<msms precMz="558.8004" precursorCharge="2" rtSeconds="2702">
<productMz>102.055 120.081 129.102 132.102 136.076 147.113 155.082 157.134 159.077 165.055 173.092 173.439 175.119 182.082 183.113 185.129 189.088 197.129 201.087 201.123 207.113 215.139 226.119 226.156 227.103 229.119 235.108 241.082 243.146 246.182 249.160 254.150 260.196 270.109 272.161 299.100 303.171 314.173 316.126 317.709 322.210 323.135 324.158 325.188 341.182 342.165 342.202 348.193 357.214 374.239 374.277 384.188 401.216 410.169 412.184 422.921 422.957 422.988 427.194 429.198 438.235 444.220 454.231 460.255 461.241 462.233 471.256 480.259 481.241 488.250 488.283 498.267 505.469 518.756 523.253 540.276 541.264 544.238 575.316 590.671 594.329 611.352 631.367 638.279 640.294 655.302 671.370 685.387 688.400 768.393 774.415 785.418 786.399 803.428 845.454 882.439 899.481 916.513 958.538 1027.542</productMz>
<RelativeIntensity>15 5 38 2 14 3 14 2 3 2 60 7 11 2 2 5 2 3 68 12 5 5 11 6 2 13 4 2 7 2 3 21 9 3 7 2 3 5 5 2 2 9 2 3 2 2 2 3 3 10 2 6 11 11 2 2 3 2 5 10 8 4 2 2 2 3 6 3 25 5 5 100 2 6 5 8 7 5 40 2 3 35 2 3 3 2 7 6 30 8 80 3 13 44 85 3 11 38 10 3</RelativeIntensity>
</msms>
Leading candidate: AELDISNNKI
Certainty: high, 99%
Modifications: none
Molecular formula: C47H81N13O18
Bond coverage: 8 of 9
Protein's organism: Homo sapiens
Precursor neutral mass: 1115.586 Da
Stretches of unproven order: A1-E2
Peak assignments: 132.102 = y1 | 260.196 = y2 | 374.239 = y3 | 488.283 = y4 | 575.316 = y5 | 688.400 = y6 | 803.428 = y7 | 916.513 = y8 | 201.087 = b2 | 314.173 = b3 | 429.198 = b4 | 357.214 = y3-NH3 | 471.256 = y4-NH3 | 671.370 = y6-NH3 | 785.418 = y7-H2O | 786.399 = y7-NH3 | 899.481 = y8-NH3 | 1027.542 = y9-H2O | 173.092 = a2 | 316.126 = int SNN | 342.202 = int LDI | 444.220 = int SNNK | 102.055 = immonium E

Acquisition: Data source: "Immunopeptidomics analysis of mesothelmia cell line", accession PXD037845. Species: Homo sapiens. Take into account that no protease digestion was applied to these peptides. Tandem mass spectra were obtained on Orbitrap Fusion.